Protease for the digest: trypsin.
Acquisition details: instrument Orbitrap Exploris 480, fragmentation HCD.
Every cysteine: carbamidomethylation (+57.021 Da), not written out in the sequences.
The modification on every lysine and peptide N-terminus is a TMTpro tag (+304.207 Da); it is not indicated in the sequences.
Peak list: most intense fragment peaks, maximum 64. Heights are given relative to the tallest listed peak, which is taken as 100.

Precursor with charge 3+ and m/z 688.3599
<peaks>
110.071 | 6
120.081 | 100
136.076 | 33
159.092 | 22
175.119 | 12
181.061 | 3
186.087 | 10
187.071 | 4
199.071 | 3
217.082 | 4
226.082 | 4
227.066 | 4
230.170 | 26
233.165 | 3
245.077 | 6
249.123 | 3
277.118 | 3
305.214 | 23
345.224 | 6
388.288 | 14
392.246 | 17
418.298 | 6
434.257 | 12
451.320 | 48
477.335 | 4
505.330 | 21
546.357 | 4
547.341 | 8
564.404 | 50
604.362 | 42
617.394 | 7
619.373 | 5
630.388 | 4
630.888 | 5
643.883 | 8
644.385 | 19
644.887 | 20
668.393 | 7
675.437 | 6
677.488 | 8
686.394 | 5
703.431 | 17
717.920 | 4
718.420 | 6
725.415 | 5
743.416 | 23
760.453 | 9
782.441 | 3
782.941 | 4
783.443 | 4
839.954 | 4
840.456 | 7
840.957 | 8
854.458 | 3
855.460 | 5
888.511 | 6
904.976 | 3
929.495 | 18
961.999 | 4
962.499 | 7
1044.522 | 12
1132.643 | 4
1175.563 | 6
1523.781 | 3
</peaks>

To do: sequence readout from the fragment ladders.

For precursor m/z 688.3599 and charge 3+: neutral mass 2062.058 Da.

y series, read from the C-terminus, beginning at water plus a proton (19.018):
y1 175.119: +156.101 = R
y3 345.224: +170.105 = possibly A + V, or G + L/I
y 686.394: +341.170 = residues left unassigned
y 743.416: +57.022 = G
y 929.495: +186.079 = W
y 1044.522: +115.027 = D
y 1175.563: +131.041 = M
Whole peptide (MH+) minus the last y ion: 887.50 = residues left unassigned

b ions, from the N-terminus, starting at a proton (1.007):
b1 434.257: +433.250 = E with the terminal +304.21
b2 547.341: +113.084 = L/I
b3 604.362: +57.021 = G
b4 703.431: +99.069 = V
b5 760.453: +57.022 = G
b6 888.511: +128.058 = Q

Combined: ELGVGQMDWG[341.170][170.105]R. These steps give only the mass of each gap. L = Leu or Ile.

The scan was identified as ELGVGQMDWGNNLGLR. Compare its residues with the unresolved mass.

NNL weighs 341.170, for the gap of 341.170.
GL weighs 170.106, for the gap of 170.105.
Peptide mass: 2062.059 Da (calculated).

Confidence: 0.99
Labelled peaks:
b3: 604.362
tag ion: 305.214
y7: 743.416
W immonium: 159.092
y8: 929.495
b4: 703.431
y9: 1044.522
y1: 175.119
b1: 434.257
b5: 760.453
b2: 547.341
b6: 888.511
a4: 675.437
y10: 1175.563
y3: 345.224
y6: 686.394
Further peaks fit a co-eluting peptide: SIYGEKFEDENFILK, charge 4, m/z 686.89; its peaks: y1 451.320, b2 505.330, y2 564.404, b3 668.393, y3 677.488, b4 725.415, b5 854.458